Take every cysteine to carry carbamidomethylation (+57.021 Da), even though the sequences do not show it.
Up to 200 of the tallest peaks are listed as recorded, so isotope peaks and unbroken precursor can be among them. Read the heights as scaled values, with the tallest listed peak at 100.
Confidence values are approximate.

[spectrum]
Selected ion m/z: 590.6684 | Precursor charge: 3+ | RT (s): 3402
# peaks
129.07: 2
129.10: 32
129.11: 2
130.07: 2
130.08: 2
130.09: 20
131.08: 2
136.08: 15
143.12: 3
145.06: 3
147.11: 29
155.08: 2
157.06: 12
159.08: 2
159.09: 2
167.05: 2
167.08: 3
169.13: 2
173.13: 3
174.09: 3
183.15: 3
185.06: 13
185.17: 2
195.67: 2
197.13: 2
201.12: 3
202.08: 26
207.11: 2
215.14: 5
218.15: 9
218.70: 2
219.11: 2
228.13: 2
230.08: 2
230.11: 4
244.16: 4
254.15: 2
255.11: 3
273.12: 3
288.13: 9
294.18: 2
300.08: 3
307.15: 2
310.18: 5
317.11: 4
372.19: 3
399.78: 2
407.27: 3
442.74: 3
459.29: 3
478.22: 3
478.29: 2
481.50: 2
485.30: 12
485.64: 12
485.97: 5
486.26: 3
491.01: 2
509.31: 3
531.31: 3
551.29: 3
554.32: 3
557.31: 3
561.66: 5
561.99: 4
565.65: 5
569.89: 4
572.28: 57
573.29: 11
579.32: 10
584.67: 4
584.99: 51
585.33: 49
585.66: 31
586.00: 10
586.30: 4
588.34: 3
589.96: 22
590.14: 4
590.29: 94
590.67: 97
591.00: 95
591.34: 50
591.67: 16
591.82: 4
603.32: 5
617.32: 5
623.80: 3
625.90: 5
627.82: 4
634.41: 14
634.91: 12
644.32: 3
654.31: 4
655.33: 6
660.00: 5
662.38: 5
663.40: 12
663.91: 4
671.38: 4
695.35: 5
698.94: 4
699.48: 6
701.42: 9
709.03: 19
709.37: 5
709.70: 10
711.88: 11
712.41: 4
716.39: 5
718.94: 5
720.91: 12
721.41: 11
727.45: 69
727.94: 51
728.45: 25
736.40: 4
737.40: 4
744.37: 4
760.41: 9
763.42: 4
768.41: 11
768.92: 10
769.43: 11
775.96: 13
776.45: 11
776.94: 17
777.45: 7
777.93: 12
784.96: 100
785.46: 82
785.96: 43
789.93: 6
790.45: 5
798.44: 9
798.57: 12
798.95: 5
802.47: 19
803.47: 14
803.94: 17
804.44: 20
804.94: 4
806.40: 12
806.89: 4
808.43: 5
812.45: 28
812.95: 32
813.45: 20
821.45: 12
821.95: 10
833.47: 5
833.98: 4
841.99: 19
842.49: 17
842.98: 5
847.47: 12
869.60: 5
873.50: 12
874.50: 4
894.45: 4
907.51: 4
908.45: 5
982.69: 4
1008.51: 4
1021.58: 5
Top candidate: SNDGEERLAVVRLLAK, 0.99
PTMs: none | Precursor error: +2.2 ppm | Bonds covered: 11 of 15 | Protein match: Sister chromatid cohesion protein PDS5 homolog A (PDS5A, Q29RF7) | Protein positions: 293-308 | Measured neutral mass: 1768.983 Da | Order not shown by the fragments: R7-L8, V11-L14
Annotation:
ion	m/z
y14++	784.96
p+++	590.67
p+++ M+1	591.00
y14++ M+1	785.46
y13++	727.45
y13++ M+1	727.94
p-NH3+++	584.99
p+++ M+2	591.34
p-NH3+++ M+1	585.33
y14++ M+2	785.96
b15++ M+1	812.95
y1-H2O	129.10
p-NH3+++ M+2	585.66
y1	147.11
b15++	812.45
b2	202.08
y13++ M+2	728.45
b15++ M+2	813.45
y1-NH3	130.09
y15++	841.99
y15++ M+1	842.49
p+++ M+3	591.67
y11++	634.41
b2-NH3	185.06
y14-H2O++	775.96
y13+++	485.30
y11++ M+1	634.91
y7	798.57
y13+++ M+1	485.64
b14-NH3++	768.41
b14-NH3++ M+1	768.92
p-NH3+++ M+3	586.00
y2	218.15
b12-NH3++	655.33
y6	699.48
y15+++	561.66
y15++ M+2	842.98
y11-NH3++	625.90
y13-NH3++	718.94
y8	869.60
y13+++ M+2	485.97
y15-NH3++	833.47
y15-NH3++ M+1	833.98
y10++	569.89
p-H2O+++	584.67
b3	317.11
y12++	698.94
a2	174.09
b3-NH3	300.08
y2-NH3	201.12
y7++	399.78
internal ND	230.08

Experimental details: The biological source of the sample is Homo sapiens. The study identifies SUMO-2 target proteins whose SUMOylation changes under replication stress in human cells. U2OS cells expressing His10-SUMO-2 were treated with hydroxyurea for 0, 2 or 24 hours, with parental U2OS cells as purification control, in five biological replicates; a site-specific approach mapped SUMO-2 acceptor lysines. Conditions of this sample: strain: U2OS; treatment: untreated; time: 0 h; extract: His10-SUMO-2 conjugate purification (denaturing). Digestion protease: trypsin. Fragmentation mode: HCD.